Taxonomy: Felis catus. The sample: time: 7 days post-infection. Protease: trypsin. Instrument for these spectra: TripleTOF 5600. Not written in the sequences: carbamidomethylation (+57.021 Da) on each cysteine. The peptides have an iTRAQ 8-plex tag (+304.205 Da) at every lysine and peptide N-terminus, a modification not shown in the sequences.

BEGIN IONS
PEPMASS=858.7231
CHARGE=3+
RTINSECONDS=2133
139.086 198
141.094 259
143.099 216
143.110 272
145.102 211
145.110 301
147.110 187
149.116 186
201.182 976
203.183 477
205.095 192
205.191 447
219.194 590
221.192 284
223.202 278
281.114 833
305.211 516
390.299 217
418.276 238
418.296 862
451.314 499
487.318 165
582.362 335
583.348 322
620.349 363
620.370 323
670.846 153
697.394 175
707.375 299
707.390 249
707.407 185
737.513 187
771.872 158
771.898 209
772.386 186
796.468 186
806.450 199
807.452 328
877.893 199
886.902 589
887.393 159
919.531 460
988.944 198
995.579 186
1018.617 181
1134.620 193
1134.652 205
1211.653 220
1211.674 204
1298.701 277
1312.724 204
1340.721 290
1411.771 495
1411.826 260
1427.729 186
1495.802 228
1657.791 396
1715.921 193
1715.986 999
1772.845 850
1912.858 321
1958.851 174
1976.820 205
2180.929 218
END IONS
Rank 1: KEESEESDDDM[+15.9949]GFGLFD
ID confidence: firm
Other contenders: none
Chemical formula: C95[13C]14H164N24[15N]2O43S; Monoisotopic mass: 2573.1577 Da; Error: -4.0 ppm; Intensity explained: 25%; Stretches of unproven order: S4-E5, M11-G12, F13-L15, F16-D17
Marked peaks: 281.114 y2, 305.211 intact tag, 737.513 b1, 771.898 b8++, 886.902 b10++, 988.944 b12++, 995.579 b3, 1211.674 b5, 1312.724 a6, 1340.721 b6, 1427.729 b7, 1657.791 b9, 1772.845 b10, 1958.851 b12-H2O